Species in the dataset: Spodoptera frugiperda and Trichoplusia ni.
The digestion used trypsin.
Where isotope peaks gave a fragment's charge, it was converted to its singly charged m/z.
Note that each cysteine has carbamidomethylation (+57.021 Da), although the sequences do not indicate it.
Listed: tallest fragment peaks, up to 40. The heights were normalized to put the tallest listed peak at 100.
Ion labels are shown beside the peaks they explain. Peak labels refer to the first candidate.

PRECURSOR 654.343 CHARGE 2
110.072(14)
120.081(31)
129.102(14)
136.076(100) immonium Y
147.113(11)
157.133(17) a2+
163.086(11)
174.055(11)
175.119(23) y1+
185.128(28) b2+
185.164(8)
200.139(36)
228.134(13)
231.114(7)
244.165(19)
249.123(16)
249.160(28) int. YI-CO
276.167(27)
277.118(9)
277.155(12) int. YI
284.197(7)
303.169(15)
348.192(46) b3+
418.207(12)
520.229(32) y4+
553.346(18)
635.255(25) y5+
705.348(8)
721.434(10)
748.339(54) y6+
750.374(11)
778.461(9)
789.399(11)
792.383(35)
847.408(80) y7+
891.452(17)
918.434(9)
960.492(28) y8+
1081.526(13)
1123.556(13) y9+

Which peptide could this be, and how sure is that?
LAYIVIDNCAR
Probability correct: 99%